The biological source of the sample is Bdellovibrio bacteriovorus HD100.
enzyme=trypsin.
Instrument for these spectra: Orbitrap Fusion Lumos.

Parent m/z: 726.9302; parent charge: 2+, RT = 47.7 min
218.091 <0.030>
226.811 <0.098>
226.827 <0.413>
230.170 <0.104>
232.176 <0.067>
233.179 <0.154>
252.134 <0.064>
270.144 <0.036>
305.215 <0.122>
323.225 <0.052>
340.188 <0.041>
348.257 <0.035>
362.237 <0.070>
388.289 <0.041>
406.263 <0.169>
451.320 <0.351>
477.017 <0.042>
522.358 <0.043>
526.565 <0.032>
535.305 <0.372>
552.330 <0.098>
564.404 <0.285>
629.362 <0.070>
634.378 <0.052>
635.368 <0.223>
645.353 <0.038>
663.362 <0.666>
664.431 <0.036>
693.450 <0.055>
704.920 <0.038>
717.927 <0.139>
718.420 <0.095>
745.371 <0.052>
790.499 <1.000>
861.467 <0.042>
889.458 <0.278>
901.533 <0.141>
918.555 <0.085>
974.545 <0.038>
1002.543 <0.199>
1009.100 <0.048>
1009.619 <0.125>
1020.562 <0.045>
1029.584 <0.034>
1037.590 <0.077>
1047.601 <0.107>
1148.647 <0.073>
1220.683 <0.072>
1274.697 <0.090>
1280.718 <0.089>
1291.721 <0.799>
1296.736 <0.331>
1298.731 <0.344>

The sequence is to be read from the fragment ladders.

The precursor appears at m/z 726.9302 with charge 2+; its neutral mass is 1451.846 Da.

y ladder, read from the C-terminal end, beginning with water plus a proton (19.018):
y1 451.320: +432.302 = K(+304.21)
y2 564.404: +113.084 = L/I
y3 693.450: +129.046 = E
y4 790.499: +97.049 = P
y5 918.555: +128.056 = Q
y6 1047.601: +129.046 = E
Taking the last y ion from MH+ leaves 405.25 = T with the terminal +304.21

We read the b series from the N-terminus, starting from a proton (1.007):
b1 406.263: +405.256 = T with the terminal +304.21
b2 535.305: +129.042 = E
b3 663.362: +128.057 = Q
b5 889.458: +226.096 = a mass that would fit E + P
b6 1002.543: +113.085 = L/I
Step from the final b ion to the whole peptide (MH+ - H2O): 432.30 = K(+304.21)

We match the spectrum to [TMTpro]-TEQPELK[TMTpro], calculated mass 1451.848 Da. The masses do not tell L from I, so that choice is not read from the ladders.

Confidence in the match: 99%
Explained peaks:
451.320  y1
564.404  y2
693.450  y3
790.499  y4
918.555  y5
1047.601  y6
406.263  b1
535.305  b2
663.362  b3
889.458  b5
1002.543  b6
901.533  y5-NH3
1029.584  y6-H2O
645.353  b3-H2O
635.368  a3
861.467  a5
974.545  a6
717.927  precursor-H2O^2
718.420  precursor-NH3^2
340.188  int. PEL
305.215  whole tag